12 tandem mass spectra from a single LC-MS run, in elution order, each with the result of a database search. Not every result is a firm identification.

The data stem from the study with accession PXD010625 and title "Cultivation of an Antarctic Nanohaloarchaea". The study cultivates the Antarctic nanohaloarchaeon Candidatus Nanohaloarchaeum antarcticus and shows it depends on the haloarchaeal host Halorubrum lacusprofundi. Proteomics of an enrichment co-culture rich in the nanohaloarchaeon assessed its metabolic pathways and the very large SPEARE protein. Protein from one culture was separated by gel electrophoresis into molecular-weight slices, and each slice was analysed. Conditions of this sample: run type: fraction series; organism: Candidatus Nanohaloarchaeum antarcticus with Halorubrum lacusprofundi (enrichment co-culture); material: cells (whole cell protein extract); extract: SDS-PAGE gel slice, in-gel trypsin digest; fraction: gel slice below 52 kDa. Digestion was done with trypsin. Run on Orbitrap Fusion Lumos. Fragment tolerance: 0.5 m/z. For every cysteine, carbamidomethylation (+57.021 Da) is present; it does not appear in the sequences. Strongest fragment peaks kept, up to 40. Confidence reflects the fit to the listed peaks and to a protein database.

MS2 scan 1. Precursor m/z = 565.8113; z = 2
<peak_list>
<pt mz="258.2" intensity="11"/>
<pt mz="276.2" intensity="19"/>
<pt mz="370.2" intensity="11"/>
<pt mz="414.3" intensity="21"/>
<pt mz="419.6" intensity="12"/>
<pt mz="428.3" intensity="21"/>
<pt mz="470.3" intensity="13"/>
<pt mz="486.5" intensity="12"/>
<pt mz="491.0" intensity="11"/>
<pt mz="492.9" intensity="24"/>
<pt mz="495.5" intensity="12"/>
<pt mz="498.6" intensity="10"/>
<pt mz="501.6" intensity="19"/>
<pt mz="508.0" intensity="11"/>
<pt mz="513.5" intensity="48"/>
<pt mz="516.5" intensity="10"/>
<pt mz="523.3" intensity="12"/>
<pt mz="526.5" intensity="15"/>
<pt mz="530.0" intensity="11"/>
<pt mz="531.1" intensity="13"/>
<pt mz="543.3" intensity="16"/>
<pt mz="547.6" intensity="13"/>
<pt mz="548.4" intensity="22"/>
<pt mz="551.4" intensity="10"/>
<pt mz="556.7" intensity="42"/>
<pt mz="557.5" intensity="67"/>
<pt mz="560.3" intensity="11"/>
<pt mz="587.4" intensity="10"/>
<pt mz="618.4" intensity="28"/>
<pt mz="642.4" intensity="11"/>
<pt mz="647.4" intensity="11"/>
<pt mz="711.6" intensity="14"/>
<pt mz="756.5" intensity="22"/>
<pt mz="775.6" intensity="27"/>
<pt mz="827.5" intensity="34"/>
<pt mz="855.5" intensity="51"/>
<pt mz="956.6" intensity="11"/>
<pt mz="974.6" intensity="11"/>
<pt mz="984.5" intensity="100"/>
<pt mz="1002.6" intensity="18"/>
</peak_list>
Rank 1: RKLDENVEK (0.85)
Explained intensity: 50%
Annotation: 276.2 [y2] | 618.4 [y5] | 974.6 [y8] | 513.5 [b4] | 642.4 [b5] | 756.5 [b6] | 855.5 [b7] | 428.3 [b7²⁺] | 984.5 [b8] | 492.9 [b8²⁺] | 258.2 [y2-H2O] | 827.5 [a7] | 556.7 [precursor-H2O²⁺]

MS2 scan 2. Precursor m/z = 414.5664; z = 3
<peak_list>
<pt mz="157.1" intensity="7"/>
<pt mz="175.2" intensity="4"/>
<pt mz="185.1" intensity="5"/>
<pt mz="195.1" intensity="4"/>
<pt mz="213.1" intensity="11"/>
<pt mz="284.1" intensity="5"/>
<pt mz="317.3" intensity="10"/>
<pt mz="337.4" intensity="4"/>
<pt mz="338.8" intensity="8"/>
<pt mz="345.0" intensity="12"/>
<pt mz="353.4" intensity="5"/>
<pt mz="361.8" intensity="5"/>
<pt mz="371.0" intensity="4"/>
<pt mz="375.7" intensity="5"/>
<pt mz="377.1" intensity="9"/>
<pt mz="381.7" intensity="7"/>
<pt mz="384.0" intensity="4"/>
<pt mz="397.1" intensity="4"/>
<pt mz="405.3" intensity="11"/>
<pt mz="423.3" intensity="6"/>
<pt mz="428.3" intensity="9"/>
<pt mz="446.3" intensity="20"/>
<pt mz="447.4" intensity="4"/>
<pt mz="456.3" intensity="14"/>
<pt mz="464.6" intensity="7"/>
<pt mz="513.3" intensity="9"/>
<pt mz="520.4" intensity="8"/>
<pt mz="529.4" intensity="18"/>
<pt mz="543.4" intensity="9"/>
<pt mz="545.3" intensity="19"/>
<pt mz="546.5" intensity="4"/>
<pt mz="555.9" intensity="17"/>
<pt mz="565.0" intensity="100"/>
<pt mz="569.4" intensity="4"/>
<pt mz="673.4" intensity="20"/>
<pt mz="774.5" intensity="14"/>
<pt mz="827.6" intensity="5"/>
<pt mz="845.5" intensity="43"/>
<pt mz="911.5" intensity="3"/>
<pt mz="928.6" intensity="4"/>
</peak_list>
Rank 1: no peptide assigned

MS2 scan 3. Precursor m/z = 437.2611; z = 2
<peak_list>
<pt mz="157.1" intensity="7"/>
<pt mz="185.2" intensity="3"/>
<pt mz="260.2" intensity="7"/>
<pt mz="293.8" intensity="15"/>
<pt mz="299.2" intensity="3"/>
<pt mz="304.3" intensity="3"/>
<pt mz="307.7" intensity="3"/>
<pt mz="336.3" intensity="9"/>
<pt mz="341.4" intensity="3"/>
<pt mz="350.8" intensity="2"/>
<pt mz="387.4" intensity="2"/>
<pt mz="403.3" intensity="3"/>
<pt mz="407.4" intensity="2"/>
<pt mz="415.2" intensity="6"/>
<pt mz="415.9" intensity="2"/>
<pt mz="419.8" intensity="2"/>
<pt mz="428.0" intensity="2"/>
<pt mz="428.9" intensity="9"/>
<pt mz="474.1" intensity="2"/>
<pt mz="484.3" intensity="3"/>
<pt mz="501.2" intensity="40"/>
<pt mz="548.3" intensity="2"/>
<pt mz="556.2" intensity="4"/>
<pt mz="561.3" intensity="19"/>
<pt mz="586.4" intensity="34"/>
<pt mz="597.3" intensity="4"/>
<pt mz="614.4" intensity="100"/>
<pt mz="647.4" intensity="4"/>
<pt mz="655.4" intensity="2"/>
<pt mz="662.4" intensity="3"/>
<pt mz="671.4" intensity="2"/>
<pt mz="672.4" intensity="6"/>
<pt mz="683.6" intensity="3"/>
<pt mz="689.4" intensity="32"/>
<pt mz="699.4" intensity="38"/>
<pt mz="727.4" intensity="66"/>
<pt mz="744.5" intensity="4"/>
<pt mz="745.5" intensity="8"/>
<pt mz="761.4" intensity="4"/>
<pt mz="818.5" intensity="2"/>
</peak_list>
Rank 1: AIKSAVER (0.95)
Explained intensity: 24%
Annotation: 304.3 [y2] | 403.3 [y3] | 561.3 [y5] | 689.4 [y6] | 185.2 [b2] | 699.4 [b7] | 672.4 [y6-NH3] | 336.3 [y6-H2O²⁺]

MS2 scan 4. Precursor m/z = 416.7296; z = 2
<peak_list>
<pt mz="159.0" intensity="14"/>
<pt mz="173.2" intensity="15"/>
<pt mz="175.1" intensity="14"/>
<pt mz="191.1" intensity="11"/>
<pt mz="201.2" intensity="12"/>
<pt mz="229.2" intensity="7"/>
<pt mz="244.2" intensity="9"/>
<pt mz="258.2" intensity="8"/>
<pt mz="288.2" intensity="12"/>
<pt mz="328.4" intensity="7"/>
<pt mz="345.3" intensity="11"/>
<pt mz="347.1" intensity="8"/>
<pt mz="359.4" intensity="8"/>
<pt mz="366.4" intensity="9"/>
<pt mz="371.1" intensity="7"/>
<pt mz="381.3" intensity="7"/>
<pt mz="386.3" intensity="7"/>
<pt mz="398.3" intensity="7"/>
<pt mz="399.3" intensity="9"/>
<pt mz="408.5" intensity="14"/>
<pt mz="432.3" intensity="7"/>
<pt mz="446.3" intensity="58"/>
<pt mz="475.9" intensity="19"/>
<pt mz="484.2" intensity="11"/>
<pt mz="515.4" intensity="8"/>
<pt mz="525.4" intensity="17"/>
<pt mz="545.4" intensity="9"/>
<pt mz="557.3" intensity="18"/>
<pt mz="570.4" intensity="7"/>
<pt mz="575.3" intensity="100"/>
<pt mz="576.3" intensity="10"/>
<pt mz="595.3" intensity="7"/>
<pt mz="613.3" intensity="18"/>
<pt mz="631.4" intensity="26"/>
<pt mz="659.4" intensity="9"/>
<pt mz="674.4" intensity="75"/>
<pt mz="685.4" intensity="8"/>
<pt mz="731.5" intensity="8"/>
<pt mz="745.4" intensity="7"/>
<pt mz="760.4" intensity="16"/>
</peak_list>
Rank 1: EKESALR (0.60); EKESIAR (0.20)
The evidence is split between these peptides.
Annotation (top candidate): 175.1 [y1] | 288.2 [y2] | 359.4 [y3] | 446.3 [y4] | 575.3 [y5] | 258.2 [b2] | 545.4 [b5] | 557.3 [y5-H2O] | 685.4 [y6-H2O] | 576.3 [y5 iso1]

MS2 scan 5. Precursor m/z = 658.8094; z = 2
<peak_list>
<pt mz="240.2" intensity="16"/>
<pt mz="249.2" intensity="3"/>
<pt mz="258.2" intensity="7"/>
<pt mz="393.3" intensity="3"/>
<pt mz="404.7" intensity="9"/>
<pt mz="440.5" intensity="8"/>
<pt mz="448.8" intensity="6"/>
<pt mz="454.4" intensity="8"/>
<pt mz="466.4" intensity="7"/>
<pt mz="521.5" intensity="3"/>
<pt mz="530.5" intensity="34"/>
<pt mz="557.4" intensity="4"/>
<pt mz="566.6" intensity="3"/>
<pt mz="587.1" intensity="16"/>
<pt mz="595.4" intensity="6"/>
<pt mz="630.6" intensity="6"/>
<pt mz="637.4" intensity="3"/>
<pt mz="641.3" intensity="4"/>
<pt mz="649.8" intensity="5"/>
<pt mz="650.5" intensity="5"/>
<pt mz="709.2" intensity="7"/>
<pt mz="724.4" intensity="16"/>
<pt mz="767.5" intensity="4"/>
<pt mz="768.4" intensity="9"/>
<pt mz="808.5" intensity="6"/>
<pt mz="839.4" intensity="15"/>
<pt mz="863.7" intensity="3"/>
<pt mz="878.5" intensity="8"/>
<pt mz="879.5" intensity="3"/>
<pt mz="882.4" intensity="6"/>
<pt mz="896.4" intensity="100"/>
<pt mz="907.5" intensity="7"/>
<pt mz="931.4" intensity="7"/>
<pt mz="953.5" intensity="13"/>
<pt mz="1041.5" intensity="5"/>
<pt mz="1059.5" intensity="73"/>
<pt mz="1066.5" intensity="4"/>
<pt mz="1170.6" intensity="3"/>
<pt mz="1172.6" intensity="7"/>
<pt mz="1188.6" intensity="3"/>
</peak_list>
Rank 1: GSLYGDEEYRK (0.99)
Explained intensity: 73%
Annotation: 466.4 [y3] | 595.4 [y4] | 724.4 [y5] | 839.4 [y6] | 896.4 [y7] | 448.8 [y7²⁺] | 1059.5 [y8] | 530.5 [y8²⁺] | 1172.6 [y9] | 587.1 [y9²⁺] | 630.6 [y10²⁺] | 258.2 [b3] | 1170.6 [b10] | 878.5 [y7-H2O] | 1041.5 [y8-H2O] | 240.2 [b3-H2O] | 393.3 [a4] | 649.8 [precursor-H2O²⁺]

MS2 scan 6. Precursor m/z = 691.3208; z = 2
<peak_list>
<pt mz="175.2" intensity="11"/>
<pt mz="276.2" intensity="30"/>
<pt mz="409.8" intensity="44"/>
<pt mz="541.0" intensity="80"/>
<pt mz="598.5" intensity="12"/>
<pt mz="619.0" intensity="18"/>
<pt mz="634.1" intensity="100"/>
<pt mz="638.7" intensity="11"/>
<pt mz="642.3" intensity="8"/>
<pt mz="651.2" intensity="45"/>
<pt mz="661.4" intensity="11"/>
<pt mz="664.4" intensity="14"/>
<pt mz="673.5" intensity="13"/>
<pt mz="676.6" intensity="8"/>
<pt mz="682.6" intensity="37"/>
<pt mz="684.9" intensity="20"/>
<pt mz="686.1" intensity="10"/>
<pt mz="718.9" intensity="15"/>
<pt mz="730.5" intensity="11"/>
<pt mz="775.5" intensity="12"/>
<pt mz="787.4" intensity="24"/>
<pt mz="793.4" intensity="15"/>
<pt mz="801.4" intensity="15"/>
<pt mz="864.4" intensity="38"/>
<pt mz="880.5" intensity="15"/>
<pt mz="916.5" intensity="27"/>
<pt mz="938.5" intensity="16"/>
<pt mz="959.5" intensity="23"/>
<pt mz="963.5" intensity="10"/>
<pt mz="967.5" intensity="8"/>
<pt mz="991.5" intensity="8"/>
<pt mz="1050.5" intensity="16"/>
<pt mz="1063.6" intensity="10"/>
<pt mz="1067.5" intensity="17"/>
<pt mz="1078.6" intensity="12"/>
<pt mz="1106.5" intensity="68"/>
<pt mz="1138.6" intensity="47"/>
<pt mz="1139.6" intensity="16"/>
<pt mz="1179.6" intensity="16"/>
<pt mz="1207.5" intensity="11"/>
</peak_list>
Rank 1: DADFDAVRSETR (0.90)
Explained intensity: 52%
Annotation: 175.2 [y1] | 276.2 [y2] | 409.8 [y7²⁺] | 541.0 [y9²⁺] | 598.5 [y10²⁺] | 634.1 [y11²⁺] | 1106.5 [b10] | 1207.5 [b11] | 730.5 [y6-NH3] | 801.4 [y7-NH3] | 916.5 [y8-NH3] | 1063.6 [y9-NH3] | 959.5 [b9-H2O] | 682.6 [precursor-H2O²⁺]

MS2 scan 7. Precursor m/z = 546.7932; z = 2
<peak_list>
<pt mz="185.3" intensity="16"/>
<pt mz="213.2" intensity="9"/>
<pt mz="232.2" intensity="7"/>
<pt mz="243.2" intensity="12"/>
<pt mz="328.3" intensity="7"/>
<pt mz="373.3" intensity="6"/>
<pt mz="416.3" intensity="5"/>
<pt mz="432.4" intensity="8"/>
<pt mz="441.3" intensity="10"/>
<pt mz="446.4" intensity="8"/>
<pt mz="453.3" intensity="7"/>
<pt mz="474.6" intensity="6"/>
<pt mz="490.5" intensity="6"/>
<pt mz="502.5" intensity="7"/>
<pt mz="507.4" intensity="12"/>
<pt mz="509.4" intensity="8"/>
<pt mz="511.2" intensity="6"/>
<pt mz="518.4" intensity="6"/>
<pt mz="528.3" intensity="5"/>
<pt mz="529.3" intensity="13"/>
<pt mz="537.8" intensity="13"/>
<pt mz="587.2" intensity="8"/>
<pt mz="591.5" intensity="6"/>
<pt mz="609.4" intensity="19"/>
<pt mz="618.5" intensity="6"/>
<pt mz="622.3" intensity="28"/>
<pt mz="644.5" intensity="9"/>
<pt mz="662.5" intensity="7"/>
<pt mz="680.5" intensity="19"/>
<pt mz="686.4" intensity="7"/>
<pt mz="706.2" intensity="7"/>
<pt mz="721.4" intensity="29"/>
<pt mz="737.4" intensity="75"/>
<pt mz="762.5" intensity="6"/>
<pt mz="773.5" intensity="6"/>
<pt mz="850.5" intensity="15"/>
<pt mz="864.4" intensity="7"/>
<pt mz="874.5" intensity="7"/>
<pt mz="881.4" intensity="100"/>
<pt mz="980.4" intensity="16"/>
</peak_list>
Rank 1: GANLGAYTLGR (0.99)
Explained intensity: 35%
Annotation: 232.2 [y2] | 446.4 [y4] | 609.4 [y5] | 680.5 [y6] | 737.4 [y7] | 850.5 [y8] | 518.4 [y10²⁺] | 243.2 [b3] | 591.5 [y5-H2O] | 662.5 [y6-H2O] | 509.4 [y10-H2O²⁺] | 537.8 [precursor-H2O²⁺]

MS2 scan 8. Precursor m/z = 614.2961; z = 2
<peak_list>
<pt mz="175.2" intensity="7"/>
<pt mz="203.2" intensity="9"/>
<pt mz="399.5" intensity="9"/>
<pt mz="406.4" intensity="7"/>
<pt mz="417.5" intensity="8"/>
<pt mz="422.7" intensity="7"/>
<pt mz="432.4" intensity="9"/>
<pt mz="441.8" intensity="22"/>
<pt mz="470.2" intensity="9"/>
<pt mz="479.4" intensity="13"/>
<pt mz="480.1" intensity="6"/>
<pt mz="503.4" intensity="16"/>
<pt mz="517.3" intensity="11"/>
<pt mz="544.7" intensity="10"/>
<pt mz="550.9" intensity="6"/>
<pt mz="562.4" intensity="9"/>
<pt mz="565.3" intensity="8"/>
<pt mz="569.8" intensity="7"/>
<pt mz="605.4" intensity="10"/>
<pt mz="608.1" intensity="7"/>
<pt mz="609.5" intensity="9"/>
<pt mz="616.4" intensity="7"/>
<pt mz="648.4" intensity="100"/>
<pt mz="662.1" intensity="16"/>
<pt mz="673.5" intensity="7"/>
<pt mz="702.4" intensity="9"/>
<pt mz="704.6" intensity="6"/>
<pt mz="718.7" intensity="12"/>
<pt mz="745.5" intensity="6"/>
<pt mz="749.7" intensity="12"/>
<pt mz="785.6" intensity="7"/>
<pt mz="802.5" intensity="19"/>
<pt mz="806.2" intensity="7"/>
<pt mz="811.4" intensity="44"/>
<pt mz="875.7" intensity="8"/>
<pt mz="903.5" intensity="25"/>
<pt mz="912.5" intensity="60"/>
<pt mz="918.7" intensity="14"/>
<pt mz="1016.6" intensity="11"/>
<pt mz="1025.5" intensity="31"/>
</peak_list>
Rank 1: AMLTYPMTSGR (0.95)
Explained intensity: 47%
Annotation: 175.2 [y1] | 648.4 [y6] | 811.4 [y7] | 406.4 [y7²⁺] | 912.5 [y8] | 1025.5 [y9] | 203.2 [b2] | 569.8 [y10-H2O²⁺] | 562.4 [b5-H2O] | 605.4 [precursor-H2O²⁺]

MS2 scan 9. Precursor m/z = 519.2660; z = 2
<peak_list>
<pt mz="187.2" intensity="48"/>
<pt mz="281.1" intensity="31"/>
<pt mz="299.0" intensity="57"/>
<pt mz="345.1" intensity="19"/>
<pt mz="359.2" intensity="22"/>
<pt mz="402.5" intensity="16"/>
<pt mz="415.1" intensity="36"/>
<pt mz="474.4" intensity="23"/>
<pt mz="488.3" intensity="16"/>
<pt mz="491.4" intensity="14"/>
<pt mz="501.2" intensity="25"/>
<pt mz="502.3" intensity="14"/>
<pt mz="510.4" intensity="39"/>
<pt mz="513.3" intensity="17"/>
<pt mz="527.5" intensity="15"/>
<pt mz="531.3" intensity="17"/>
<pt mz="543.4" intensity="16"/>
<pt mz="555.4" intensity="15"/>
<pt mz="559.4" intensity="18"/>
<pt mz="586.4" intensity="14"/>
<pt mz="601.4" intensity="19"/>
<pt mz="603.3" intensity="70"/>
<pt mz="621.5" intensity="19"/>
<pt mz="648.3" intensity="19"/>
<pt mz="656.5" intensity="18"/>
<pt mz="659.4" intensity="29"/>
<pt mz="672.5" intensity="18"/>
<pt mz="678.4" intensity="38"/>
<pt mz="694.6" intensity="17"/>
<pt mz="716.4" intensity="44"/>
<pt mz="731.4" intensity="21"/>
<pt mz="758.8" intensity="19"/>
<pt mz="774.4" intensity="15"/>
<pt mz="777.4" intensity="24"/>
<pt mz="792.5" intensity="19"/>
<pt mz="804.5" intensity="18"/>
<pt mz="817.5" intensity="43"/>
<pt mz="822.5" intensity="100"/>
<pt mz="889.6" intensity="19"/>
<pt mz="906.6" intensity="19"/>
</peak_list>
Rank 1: GYTIEDLAR (0.95)
Explained intensity: 26%
Annotation: 359.2 [y3] | 474.4 [y4] | 603.3 [y5] | 716.4 [y6] | 817.5 [y7] | 792.5 [b7] | 774.4 [b7-H2O] | 510.4 [precursor-H2O²⁺]

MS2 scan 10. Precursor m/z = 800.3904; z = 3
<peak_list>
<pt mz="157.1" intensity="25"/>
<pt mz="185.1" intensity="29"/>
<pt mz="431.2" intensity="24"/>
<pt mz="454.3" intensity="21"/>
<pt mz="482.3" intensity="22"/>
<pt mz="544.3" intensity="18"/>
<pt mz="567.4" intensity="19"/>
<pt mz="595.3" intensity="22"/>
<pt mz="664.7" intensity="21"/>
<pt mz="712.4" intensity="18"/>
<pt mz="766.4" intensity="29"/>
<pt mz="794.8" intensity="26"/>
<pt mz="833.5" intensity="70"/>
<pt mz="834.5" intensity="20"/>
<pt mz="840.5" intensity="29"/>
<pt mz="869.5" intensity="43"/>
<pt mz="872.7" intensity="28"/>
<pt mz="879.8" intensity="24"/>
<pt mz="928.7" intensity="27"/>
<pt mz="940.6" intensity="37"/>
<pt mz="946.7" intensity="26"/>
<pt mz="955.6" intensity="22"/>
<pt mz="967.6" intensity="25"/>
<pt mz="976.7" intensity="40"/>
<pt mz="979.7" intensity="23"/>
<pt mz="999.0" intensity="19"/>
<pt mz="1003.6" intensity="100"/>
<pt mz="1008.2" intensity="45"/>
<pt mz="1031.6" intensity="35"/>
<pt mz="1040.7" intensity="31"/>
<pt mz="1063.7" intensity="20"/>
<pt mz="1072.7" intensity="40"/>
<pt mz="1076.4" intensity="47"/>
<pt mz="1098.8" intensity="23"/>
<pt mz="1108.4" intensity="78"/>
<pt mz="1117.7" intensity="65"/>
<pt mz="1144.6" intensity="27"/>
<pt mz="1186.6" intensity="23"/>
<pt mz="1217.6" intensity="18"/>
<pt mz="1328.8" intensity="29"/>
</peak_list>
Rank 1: ALAEGTIEEFGHLSDDAVIHM(ox)K (0.90)
Explained intensity: 36%
Annotation: 431.2 [y3] | 544.3 [y4] | 1031.6 [y9] | 1144.6 [y10] | 872.7 [y15²⁺] | 979.7 [y17²⁺] | 1008.2 [y18²⁺] | 1072.7 [y19²⁺] | 1108.4 [y20²⁺] | 185.1 [b2] | 928.7 [b18²⁺] | 999.0 [y18-H2O²⁺] | 1063.7 [y19-H2O²⁺] | 157.1 [a2] | 794.8 [precursor-H2O³⁺]

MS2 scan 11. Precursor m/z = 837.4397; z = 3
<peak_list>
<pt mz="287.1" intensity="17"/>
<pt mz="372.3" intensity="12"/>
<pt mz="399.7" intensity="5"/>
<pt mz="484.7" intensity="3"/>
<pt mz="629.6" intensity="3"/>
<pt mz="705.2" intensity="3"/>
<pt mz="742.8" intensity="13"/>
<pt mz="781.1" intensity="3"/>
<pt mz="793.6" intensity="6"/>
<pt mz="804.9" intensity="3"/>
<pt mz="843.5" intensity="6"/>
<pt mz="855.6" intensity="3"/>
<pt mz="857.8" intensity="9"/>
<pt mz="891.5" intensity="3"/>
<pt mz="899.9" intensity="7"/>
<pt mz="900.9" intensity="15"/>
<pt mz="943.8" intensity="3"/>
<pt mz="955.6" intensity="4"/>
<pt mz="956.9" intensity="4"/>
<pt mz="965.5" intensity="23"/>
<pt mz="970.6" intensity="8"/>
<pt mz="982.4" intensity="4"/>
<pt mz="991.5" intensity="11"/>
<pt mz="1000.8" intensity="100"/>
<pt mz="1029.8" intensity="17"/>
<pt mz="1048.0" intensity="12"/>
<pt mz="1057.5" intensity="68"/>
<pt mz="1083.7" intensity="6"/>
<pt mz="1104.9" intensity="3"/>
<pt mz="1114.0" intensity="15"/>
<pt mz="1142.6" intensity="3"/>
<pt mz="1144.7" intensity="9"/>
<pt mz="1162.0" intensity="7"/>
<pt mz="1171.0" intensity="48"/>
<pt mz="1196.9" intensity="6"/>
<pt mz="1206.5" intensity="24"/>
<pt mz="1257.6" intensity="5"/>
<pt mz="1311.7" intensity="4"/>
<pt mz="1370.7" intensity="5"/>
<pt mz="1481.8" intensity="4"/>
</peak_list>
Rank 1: none found

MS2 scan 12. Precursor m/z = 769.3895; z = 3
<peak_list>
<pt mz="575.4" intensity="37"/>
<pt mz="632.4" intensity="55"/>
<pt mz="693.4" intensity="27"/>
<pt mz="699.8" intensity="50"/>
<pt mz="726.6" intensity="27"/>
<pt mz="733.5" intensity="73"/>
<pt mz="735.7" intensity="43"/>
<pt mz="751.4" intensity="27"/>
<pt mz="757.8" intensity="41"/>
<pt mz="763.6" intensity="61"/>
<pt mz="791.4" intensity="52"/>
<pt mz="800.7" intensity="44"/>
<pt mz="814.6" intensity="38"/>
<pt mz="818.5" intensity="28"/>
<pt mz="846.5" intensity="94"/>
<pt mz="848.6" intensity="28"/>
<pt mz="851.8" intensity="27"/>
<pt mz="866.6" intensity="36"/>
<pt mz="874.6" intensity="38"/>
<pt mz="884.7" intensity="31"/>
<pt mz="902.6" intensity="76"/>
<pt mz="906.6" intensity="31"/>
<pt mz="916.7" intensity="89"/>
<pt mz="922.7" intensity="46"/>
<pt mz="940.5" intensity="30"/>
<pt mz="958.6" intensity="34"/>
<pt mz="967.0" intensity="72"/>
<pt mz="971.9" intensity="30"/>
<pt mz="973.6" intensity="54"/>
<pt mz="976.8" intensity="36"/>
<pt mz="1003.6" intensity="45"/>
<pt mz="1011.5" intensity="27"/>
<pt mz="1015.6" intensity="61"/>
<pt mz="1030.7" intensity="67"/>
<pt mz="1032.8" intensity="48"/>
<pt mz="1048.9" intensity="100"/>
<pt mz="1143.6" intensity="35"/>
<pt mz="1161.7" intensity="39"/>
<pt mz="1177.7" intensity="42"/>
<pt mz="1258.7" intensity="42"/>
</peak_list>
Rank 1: no peptide assigned